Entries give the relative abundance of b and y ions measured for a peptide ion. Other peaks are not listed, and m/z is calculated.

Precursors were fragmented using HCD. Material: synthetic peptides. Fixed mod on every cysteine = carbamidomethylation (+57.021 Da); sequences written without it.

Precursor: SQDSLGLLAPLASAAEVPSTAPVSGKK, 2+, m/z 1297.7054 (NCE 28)
m/z: 216.098 Int.: 2.53 "b2"
m/z: 275.208 Int.: 2.00 "y2"
m/z: 331.125 Int.: 4.71 "b3"
m/z: 332.229 Int.: 2.54 "y3"
m/z: 418.157 Int.: 4.02 "b4"
m/z: 419.261 Int.: 8.35 "y4"
m/z: 531.241 Int.: 6.09 "b5"
m/z: 588.262 Int.: 7.64 "b6"
m/z: 615.382 Int.: 31.03 "y6"
m/z: 686.420 Int.: 10.46 "y7"
m/z: 701.346 Int.: 23.88 "b7"
m/z: 787.467 Int.: 6.67 "y8"
m/z: 814.430 Int.: 28.81 "b8"
m/z: 855.475 Int.: 9.84 "y18²⁺"
m/z: 874.499 Int.: 2.15 "y9"
m/z: 885.468 Int.: 46.88 "b9"
m/z: 890.994 Int.: 6.79 "y19²⁺"
m/z: 947.536 Int.: 5.55 "y20²⁺"
m/z: 971.552 Int.: 100.00 "y10"
m/z: 982.520 Int.: 3.26 "b10"
m/z: 1004.078 Int.: 4.35 "y21²⁺"
m/z: 1032.589 Int.: 10.01 "y22²⁺"
m/z: 1070.620 Int.: 16.98 "y11"
m/z: 1095.604 Int.: 5.98 "b11"
m/z: 1132.647 Int.: 7.51 "y24²⁺"
m/z: 1166.642 Int.: 7.67 "b12"
m/z: 1190.160 Int.: 2.28 "y25²⁺"
m/z: 1199.663 Int.: 8.75 "y12"
m/z: 1253.674 Int.: 3.17 "b13"
m/z: 1270.700 Int.: 10.31 "y13"
m/z: 1324.711 Int.: 3.23 "b14"
m/z: 1341.737 Int.: 10.14 "y14"
m/z: 1428.769 Int.: 19.76 "y15"
m/z: 1499.806 Int.: 13.61 "y16"
m/z: 1524.790 Int.: 4.77 "b16"
m/z: 1612.891 Int.: 2.40 "y17"
m/z: 1623.859 Int.: 8.58 "b17"
m/z: 1709.943 Int.: 77.93 "y18"
m/z: 1780.980 Int.: 22.72 "y19"
m/z: 1894.064 Int.: 7.37 "y20"

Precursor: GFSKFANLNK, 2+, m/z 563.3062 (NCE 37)
m/z: 147.113 Int.: 56.84 "y1"
m/z: 205.097 Int.: 53.12 "b2"
m/z: 261.156 Int.: 88.33 "y2"
m/z: 292.129 Int.: 13.59 "b3"
m/z: 374.240 Int.: 24.94 "y3"
m/z: 417.745 Int.: 11.38 "y7²⁺"
m/z: 420.224 Int.: 6.65 "b4"
m/z: 461.261 Int.: 14.69 "y8²⁺"
m/z: 488.283 Int.: 32.40 "y4"
m/z: 534.795 Int.: 3.37 "y9²⁺"
m/z: 559.320 Int.: 52.49 "y5"
m/z: 567.293 Int.: 24.38 "b5"
m/z: 638.330 Int.: 18.08 "b6"
m/z: 706.388 Int.: 100.00 "y6"
m/z: 752.373 Int.: 26.10 "b7"
m/z: 834.483 Int.: 19.36 "y7"
m/z: 865.457 Int.: 10.04 "b8"
m/z: 921.515 Int.: 33.03 "y8"
m/z: 979.500 Int.: 1.25 "b9"

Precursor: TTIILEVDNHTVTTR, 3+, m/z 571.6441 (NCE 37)
m/z: 175.119 Int.: 47.12 "y1"
m/z: 203.103 Int.: 64.45 "b2"
m/z: 316.187 Int.: 18.80 "b3"
m/z: 357.698 Int.: 31.13 "y6²⁺"
m/z: 377.214 Int.: 34.50 "y3"
m/z: 414.720 Int.: 9.11 "y7²⁺"
m/z: 472.233 Int.: 15.15 "y8²⁺"
m/z: 476.283 Int.: 35.42 "y4"
m/z: 521.767 Int.: 47.29 "y9²⁺"
m/z: 577.330 Int.: 78.91 "y5"
m/z: 586.289 Int.: 40.09 "y10²⁺"
m/z: 642.831 Int.: 72.90 "y11²⁺"
m/z: 714.389 Int.: 43.02 "y6"
m/z: 828.432 Int.: 38.60 "y7"
m/z: 943.459 Int.: 100.00 "y8"
m/z: 1042.528 Int.: 48.14 "y9"
m/z: 1171.570 Int.: 46.14 "y10"
m/z: 1284.654 Int.: 31.71 "y11"

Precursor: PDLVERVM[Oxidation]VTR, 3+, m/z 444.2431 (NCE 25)
m/z: 175.119 Int.: 2.40 "y1"
m/z: 213.087 Int.: 23.56 "b2"
m/z: 326.171 Int.: 6.60 "b3"
m/z: 355.695 Int.: 0.91 "b6²⁺"
m/z: 389.224 Int.: 3.04 "y6²⁺"
m/z: 453.745 Int.: 20.43 "y7²⁺"
m/z: 478.747 Int.: 2.19 "b8²⁺"
m/z: 503.279 Int.: 33.45 "y8²⁺"
m/z: 559.821 Int.: 69.97 "y9²⁺"
m/z: 617.335 Int.: 100.00 "y10²⁺"
m/z: 621.339 Int.: 0.95 "y5"

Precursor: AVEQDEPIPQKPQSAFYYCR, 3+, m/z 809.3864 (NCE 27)
m/z: 171.113 Int.: 13.45 "b2"
m/z: 175.119 Int.: 1.11 "y1"
m/z: 300.155 Int.: 5.51 "b3"
m/z: 335.150 Int.: 0.50 "y2"
m/z: 428.214 Int.: 2.42 "b4"
m/z: 498.213 Int.: 2.10 "y3"
m/z: 543.241 Int.: 4.52 "b5"
m/z: 596.266 Int.: 6.56 "y9²⁺"
m/z: 660.314 Int.: 10.85 "y10²⁺"
m/z: 661.276 Int.: 3.02 "y4"
m/z: 672.284 Int.: 5.12 "b6"
m/z: 724.343 Int.: 1.43 "y11²⁺"
m/z: 769.336 Int.: 1.83 "b7"
m/z: 772.869 Int.: 100.00 "y12²⁺"
m/z: 808.345 Int.: 3.63 "y5"
m/z: 809.907 Int.: 6.07 "b15²⁺"
m/z: 829.411 Int.: 3.51 "y13²⁺"
m/z: 877.938 Int.: 47.90 "y14²⁺"
m/z: 879.382 Int.: 2.20 "y6"
m/z: 882.420 Int.: 5.85 "b8"
m/z: 942.459 Int.: 9.19 "y15²⁺"
m/z: 966.414 Int.: 3.44 "y7"
m/z: 999.973 Int.: 20.65 "y16²⁺"
m/z: 1046.505 Int.: 0.71 "b18²⁺"
m/z: 1064.002 Int.: 8.44 "y17²⁺"
m/z: 1094.472 Int.: 0.56 "y8"
m/z: 1107.532 Int.: 0.62 "b10"
m/z: 1128.523 Int.: 12.48 "y18²⁺"
m/z: 1191.525 Int.: 25.71 "y9"
m/z: 1319.620 Int.: 2.47 "y10"
m/z: 1447.679 Int.: 0.66 "y11"
m/z: 1544.731 Int.: 5.43 "y12"

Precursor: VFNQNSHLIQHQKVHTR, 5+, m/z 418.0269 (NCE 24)
m/z: 175.119 Int.: 4.87 "y1"
m/z: 207.116 Int.: 2.53 "y3²⁺"
m/z: 247.144 Int.: 15.95 "b2"
m/z: 276.167 Int.: 3.42 "y2"
m/z: 302.507 Int.: 2.70 "y7³⁺"
m/z: 320.698 Int.: 2.42 "y5²⁺"
m/z: 361.187 Int.: 2.65 "b3"
m/z: 382.888 Int.: 2.42 "y9³⁺"
m/z: 384.727 Int.: 7.39 "y6²⁺"
m/z: 413.226 Int.: 14.98 "y3"
m/z: 420.583 Int.: 9.07 "y10³⁺"
m/z: 453.257 Int.: 19.57 "y7²⁺"
m/z: 466.269 Int.: 14.31 "y11³⁺"
m/z: 489.246 Int.: 18.16 "b4"
m/z: 495.280 Int.: 22.33 "y12³⁺"
m/z: 512.294 Int.: 12.77 "y4"
m/z: 517.286 Int.: 12.82 "y8²⁺"
m/z: 527.277 Int.: 6.77 "b9²⁺"
m/z: 533.294 Int.: 53.91 "y13³⁺"
m/z: 573.828 Int.: 20.43 "y9²⁺"
m/z: 575.980 Int.: 47.51 "y14³⁺"
m/z: 613.994 Int.: 100.00 "y15³⁺"
m/z: 630.370 Int.: 22.20 "y10²⁺"
m/z: 640.389 Int.: 11.41 "y5"
m/z: 698.900 Int.: 4.32 "y11²⁺"
m/z: 742.416 Int.: 4.95 "y12²⁺"
m/z: 768.448 Int.: 3.23 "y6"
m/z: 799.437 Int.: 4.49 "y13²⁺"

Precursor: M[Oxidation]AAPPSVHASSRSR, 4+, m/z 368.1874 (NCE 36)
m/z: 169.100 Int.: 2.82 "y4³⁺"
m/z: 175.119 Int.: 15.93 "y1"
m/z: 219.080 Int.: 16.78 "b2"
m/z: 253.146 Int.: 1.24 "y4²⁺"
m/z: 262.151 Int.: 9.09 "y2"
m/z: 267.476 Int.: 22.94 "y7³⁺"
m/z: 290.117 Int.: 6.53 "b3"
m/z: 296.662 Int.: 10.41 "y5²⁺"
m/z: 332.180 Int.: 55.03 "y6²⁺"
m/z: 361.860 Int.: 12.42 "y10³⁺"
m/z: 387.170 Int.: 1.44 "b4"
m/z: 394.211 Int.: 5.04 "y11³⁺"
m/z: 400.710 Int.: 70.90 "y7²⁺"
m/z: 418.252 Int.: 1.29 "y3"
m/z: 450.244 Int.: 25.00 "y8²⁺"
m/z: 493.760 Int.: 58.98 "y9²⁺"
m/z: 505.284 Int.: 7.70 "y4"
m/z: 542.286 Int.: 100.00 "y10²⁺"
m/z: 590.813 Int.: 4.20 "y11²⁺"
m/z: 592.316 Int.: 11.85 "y5"
m/z: 663.353 Int.: 18.57 "y6"
m/z: 800.412 Int.: 6.85 "y7"
m/z: 899.481 Int.: 0.94 "y8"
m/z: 986.513 Int.: 1.12 "y9"

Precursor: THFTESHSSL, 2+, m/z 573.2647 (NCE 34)
m/z: 110.071 Int.: 27.12 "immonium H"
m/z: 132.102 Int.: 2.98 "y1"
m/z: 219.134 Int.: 5.00 "y2"
m/z: 239.114 Int.: 100.00 "b2"
m/z: 306.166 Int.: 2.43 "y3"
m/z: 386.182 Int.: 23.05 "b3"
m/z: 420.685 Int.: 18.20 "b7²⁺"
m/z: 443.225 Int.: 11.04 "y4"
m/z: 464.201 Int.: 12.24 "b8²⁺"
m/z: 487.230 Int.: 3.00 "b4"
m/z: 507.717 Int.: 5.40 "b9²⁺"
m/z: 522.741 Int.: 14.72 "y9²⁺"
m/z: 530.257 Int.: 9.92 "y5"
m/z: 616.273 Int.: 4.29 "b5"
m/z: 659.299 Int.: 4.75 "y6"
m/z: 703.305 Int.: 10.55 "b6"
m/z: 760.347 Int.: 14.09 "y7"
m/z: 840.363 Int.: 1.66 "b7"
m/z: 907.416 Int.: 33.64 "y8"
m/z: 927.396 Int.: 0.53 "b8"
m/z: 1044.474 Int.: 0.50 "y9"